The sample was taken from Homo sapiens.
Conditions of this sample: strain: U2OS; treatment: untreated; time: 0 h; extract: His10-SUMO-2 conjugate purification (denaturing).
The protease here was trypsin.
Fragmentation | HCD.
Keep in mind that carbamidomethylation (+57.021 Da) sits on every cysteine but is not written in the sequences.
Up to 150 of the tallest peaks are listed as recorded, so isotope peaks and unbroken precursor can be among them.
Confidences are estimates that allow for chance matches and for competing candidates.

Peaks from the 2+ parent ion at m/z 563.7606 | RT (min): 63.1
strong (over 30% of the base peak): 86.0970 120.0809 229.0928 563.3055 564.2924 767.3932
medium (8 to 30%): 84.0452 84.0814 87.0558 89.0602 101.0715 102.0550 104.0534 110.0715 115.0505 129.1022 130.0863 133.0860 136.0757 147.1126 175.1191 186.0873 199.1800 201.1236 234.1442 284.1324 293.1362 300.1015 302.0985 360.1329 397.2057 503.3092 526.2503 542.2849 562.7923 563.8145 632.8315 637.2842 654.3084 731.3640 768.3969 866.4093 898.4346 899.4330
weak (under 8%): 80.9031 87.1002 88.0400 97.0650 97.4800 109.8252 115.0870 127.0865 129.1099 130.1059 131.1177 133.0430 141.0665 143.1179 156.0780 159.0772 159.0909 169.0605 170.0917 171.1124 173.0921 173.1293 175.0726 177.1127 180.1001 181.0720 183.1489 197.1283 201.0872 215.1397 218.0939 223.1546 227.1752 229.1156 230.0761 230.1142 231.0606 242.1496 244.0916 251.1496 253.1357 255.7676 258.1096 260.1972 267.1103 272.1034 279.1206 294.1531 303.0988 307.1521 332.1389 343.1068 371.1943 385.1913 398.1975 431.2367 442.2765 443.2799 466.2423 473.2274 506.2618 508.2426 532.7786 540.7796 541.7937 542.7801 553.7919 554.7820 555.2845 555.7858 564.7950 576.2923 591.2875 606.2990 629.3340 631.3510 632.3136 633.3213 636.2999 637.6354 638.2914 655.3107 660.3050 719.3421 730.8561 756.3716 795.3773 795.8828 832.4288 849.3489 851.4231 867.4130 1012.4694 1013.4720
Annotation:
* 84.0452 = imm E-18
* 84.0814 = imm K-17
* 86.0970 = imm L/I
* 87.0558 = a1
* 87.1002 = imm L/I iso1
* 101.0715 = imm Q
* 102.0550 = imm E
* 104.0534 = imm M
* 115.0505 = b1
* 129.1022 = y1-18
* 130.0863 = y1-17
* 130.1059 = y1-18 iso1
* 136.0757 = imm Y
* 147.1126 = y1
* 229.0928 = b2
* 230.1142 = int. QE-28
* 234.1442 = y2
* 242.1496 = int. LQ
* 258.1096 = int. QE
* 332.1389 = a3
* 343.1068 = b3-17
* 360.1329 = b3
* 371.1943 = int. LQE
* 397.2057 = y3
* 508.2426 = y4-18
* 526.2503 = y4
* 636.2999 = y5-18
* 637.2842 = y5-17
* 638.2914 = y5-17 iso1
* 654.3084 = y5
* 655.3107 = y5 iso1
* 767.3932 = y6
* 768.3969 = y6 iso1
* 898.4346 = y7
* 899.4330 = y7 iso1
* 1012.4694 = y8
* 1013.4720 = y8 iso1
Match: [Carbamyl]-ANMLQEYSK
Match probability: 0.90
Modifications: carbamylation on the N-terminus | Precursor mass error: -5.2 ppm | Order not fixed by the main ion series: none